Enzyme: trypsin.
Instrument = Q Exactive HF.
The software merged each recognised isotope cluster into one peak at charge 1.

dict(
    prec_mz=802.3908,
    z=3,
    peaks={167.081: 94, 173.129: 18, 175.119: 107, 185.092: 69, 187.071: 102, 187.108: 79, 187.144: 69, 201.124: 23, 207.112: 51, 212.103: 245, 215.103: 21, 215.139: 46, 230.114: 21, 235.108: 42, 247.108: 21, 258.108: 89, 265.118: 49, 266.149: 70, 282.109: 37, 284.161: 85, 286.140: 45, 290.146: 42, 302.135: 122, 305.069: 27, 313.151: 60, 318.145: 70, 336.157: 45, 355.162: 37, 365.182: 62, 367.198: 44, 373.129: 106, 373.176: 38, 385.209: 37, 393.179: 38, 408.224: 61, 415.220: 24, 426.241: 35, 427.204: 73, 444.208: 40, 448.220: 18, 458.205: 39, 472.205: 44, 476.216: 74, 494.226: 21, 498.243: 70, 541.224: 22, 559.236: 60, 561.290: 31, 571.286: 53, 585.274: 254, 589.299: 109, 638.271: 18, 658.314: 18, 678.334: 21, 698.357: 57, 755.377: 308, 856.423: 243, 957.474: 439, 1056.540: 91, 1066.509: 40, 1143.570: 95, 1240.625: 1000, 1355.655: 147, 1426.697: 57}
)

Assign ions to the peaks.
- 175.119: y1
- 290.146: y2
- 427.204: y3
- 498.243: y4
- 585.274: y5
- 698.357: y6
- 755.377: y7
- 856.423: y8
- 957.474: y9
- 1056.540: y10
- 1143.570: y11
- 1240.625: y12
- 1355.655: y13
- 678.334: y13²⁺
- 1426.697: y14
- 230.114: b3
- 393.179: b4
- 494.226: b5
- 212.103: b3-H2O
- 476.216: b5-H2O
- 589.299: b6-H2O
- 365.182: a4
- 167.081: internal PS-H2O
- 173.129: internal LS-CO
- 185.092: internal PS
- 187.071: internal DA
- 187.108: internal SV
- 187.144: internal TL-CO
- 201.124: internal LS
- 207.112: internal AY-CO
- 215.103: internal VD
- 215.139: internal TL
- 235.108: internal AY
- 247.108: internal YT-H2O
- 258.108: internal DAA
- 265.118: internal YT
- 266.149: internal PSV-H2O
- 284.161: internal PSV
- 286.140: internal VDA
- 302.135: internal SVD
- 318.145: internal TAY-H2O
- 336.157: internal TAY
- 355.162: internal AADP
- 385.209: internal PSVT
- 415.220: internal LSVD

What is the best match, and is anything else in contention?
1. GTAYTLSVDAADPSVTTGISAHDR | 99%

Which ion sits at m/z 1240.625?
What appears at m/z 1240.625 is y12, namely the last 12 residues (PSVTTGISAHDR), charge 1+.

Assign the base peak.
Peak m/z 1240.625 -> y12: the last 12 residues (PSVTTGISAHDR), charge 1+.